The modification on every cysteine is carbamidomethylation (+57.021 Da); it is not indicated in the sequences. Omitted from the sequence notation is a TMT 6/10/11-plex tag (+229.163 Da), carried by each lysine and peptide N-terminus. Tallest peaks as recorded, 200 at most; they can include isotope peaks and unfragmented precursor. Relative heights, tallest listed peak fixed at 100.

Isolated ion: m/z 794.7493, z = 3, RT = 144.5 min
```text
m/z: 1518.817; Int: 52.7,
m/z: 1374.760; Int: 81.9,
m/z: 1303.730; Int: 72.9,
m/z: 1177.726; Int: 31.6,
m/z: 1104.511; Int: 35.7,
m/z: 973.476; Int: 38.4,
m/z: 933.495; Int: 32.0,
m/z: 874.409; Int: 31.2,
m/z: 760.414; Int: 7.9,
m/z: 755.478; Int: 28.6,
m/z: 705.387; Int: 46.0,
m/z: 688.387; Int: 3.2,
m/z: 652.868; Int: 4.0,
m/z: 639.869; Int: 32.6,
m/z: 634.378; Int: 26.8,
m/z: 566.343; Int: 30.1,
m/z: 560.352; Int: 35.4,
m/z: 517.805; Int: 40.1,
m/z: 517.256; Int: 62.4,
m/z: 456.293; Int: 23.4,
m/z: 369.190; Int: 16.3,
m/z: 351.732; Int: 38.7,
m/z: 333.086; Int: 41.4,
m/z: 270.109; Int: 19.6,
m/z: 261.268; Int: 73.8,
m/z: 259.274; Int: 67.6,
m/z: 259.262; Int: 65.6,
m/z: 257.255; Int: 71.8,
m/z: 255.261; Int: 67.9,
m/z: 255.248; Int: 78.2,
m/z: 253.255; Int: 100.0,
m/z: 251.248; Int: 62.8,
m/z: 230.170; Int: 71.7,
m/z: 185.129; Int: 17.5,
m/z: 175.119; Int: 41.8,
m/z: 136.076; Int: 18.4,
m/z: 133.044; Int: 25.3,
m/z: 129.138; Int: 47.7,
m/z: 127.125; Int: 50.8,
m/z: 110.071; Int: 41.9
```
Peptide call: FKGENIMMVELDMPNR
Reliability: very likely, 90%
Lower-ranked matches: nothing close
Formula: C98[13C]8H174N24[15N]2O29S3; Bond coverage: 6 of 15; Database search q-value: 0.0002; Neutral mass: 2381.226 Da; Residues whose order the peaks leave open: F1-N5, I6-M7, E10-D12, M13-N15
Labelled peaks: 127.125 tag reporter | 129.138 tag reporter | 175.119 y1 | 230.170 cleaved tag | 369.190 y3-NH3 | 517.256 y4 | 517.805 b5++ | 639.869 b7++ | 705.387 b8++ | 874.409 y7 | 933.495 b12++ | 973.476 y8 | 1104.511 y9

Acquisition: Origin (species): Mytilus galloprovincialis. Experimental condition: material: oocytes; multiplexed conditions: seawater control, DMSO 1.5 M, ethylene glycol 1.5 M, each cryoprotectant with flash freezing or monitored slow freezing; fraction: 6. Proteins were subjected to digestion with trypsin. The measurements were made on LTQ Orbitrap Elite.